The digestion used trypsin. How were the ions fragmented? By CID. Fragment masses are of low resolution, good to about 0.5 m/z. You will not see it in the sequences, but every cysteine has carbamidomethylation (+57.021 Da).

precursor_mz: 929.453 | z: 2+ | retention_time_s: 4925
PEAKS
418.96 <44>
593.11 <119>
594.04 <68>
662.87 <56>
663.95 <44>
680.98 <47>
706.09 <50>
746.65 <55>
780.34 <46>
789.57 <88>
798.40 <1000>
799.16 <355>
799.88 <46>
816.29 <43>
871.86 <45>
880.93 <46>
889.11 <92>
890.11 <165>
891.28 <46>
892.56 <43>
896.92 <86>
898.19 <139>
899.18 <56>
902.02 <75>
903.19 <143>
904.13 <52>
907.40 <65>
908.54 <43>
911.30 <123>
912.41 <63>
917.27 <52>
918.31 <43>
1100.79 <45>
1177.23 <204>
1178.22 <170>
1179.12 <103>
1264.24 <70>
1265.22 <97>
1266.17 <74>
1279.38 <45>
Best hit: DFPFSSPSSSLLSSFPR
Match confidence: 90%
Lower-ranked matches: -
Chemical formula: C85H124N20O27; Matched intensity: 49%; Backbone bonds with an ion: 7 of 16; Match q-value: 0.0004; Neutral mass: 1856.891 Da; Order not fixed by the main ion series: P3-S5, P7-L11, F15-R17
Identified fragments: 418.96 y3 | 593.11 y5 | 662.87 b6-H2O | 680.98 b6 | 706.09 y6 | 798.40 y15 2+ | 871.86 y16 2+ | 889.11 y8-NH3 | 1177.23 y11 | 1178.22 y11 isotope | 1264.24 y12 | 1265.22 b12 | 1266.17 b12 isotope